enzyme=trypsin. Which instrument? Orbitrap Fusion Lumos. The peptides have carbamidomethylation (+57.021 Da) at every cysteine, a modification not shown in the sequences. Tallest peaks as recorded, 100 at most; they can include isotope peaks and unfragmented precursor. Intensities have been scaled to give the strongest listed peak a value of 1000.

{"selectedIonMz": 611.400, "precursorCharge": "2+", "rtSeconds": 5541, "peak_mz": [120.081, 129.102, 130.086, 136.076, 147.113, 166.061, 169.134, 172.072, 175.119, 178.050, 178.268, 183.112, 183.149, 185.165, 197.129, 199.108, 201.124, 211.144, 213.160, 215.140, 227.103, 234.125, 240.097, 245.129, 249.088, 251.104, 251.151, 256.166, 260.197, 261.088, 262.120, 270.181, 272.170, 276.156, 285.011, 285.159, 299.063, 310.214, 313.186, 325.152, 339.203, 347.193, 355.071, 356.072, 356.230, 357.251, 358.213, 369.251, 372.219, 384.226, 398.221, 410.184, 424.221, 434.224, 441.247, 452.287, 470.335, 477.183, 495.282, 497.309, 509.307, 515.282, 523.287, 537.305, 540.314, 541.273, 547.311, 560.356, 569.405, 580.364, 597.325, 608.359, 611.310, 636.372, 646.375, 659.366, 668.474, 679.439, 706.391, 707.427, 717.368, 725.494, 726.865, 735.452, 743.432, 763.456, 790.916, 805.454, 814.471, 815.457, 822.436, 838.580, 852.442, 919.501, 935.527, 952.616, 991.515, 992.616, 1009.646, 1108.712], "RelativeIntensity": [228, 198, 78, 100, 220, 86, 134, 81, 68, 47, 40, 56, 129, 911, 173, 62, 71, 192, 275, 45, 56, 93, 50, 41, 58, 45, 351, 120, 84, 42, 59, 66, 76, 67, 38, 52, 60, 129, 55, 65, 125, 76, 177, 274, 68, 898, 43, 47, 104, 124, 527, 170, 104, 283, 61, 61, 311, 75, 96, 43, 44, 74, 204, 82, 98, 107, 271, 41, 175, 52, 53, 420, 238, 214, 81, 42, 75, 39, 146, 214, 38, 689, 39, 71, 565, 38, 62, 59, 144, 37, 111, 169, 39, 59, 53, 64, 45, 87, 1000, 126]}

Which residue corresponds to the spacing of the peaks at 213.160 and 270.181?
A gap of 57.021 fits glycine (G), residue mass 57.021.

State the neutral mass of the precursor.
1220.785 Da; that is (m/z − 1.00728) times 2.

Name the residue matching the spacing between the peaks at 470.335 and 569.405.
A residue mass of 99.068, that of valine (V), matches the observed gap of 99.070.

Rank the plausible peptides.
LVGNLGVVLPLK, probability 99%

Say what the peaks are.
mz,ion
1009.646,y10
185.165,a2
357.251,y3
725.494,y7
470.335,y4
213.160,b2
147.113,y1
636.372,b7-NH3
129.102,y1-H2O
569.405,y5
838.580,y8
310.214,int. VLP
1108.712,y11
384.226,b4
256.166,int. GVV
992.616,y10-NH3
260.197,y2
537.305,b6-NH3
130.086,y1-NH3
668.474,y6
356.230,a4
270.181,b3
952.616,y9
285.159,int. GNL
369.251,int. LGVV
497.309,b5

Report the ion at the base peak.
The peak at m/z 1009.646 belongs to y10, i.e. the last 10 residues (GNLGVVLPLK), charge 1+.

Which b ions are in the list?
b2, b3, b4 and b5.

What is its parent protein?
Dolichyl-diphosphooligosaccharide--protein glycosyltransferase subunit 2 (g.35826, A0A1B6F6Z7, Cuerna arida), residues 35 to 46.